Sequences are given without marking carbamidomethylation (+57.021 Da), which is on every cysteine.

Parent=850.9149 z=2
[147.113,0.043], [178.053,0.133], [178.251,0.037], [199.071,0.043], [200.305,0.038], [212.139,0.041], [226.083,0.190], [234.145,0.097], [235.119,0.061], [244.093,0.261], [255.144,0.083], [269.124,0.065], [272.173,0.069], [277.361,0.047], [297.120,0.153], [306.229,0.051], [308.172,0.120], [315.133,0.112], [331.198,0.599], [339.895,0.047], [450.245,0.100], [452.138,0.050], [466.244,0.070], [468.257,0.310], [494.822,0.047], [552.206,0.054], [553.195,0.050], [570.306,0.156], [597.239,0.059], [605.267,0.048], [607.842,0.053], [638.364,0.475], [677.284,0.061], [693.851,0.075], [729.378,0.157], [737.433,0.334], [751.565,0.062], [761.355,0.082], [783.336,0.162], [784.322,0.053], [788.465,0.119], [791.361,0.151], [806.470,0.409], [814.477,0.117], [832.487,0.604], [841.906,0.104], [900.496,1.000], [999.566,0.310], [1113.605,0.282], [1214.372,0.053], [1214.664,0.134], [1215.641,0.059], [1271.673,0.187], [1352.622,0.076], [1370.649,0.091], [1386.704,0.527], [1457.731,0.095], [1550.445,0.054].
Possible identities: {"ENAN[Deamidated]GTNVYVGIHPSK": "99%"}
PTMs: deamidation on N4 | Chemical formula: C73H113N21O26 | Error: -0.8 ppm | Explained intensity: 67% | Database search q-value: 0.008 | Taxon: Drosophila melanogaster | Precursor neutral mass: 1699.815 Da
Marked peaks: y1 +K 147.113, y2 +S 234.145, y3 +P 331.198, y4 +H 468.257, y6 +GI 638.364, y7 +V 737.433, y8 +Y 900.496, y9 +V 999.566, y10 +N 1113.605, y11 +T 1214.664, y12 +G 1271.673, y13 +N[Deamidated] 1386.704, y13++ 693.851, y14 +A 1457.731, y14++ 729.378, b2 +EN 244.093, b3 +A 315.133, b13 1370.649, y4-H2O 450.245, b2-H2O 226.083, b3-H2O 297.120, b8-H2O 783.336, b8-NH3 784.322, b13-H2O 1352.622, p-H2O++ 841.906, HP internal 235.119, GIH internal 308.172

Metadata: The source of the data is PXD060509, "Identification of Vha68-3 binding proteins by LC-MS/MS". The sample originates from Drosophila melanogaster. The study identifies proteins that bind Vha68-3 in Drosophila S2 cells. HA-tagged Vha68-3 was expressed and immunoprecipitated with anti-HA beads, and bound proteins were identified by label-free LC-MS/MS and compared with a control immunoprecipitation. Sample details: strain: S2 cell line; material: cells; extract: anti-HA immunoprecipitate, in-gel digest. The peptides come from proteins digested with trypsin. The mass spectrometer was Orbitrap Fusion Lumos. Note that fragments of known charge are reported as if singly charged.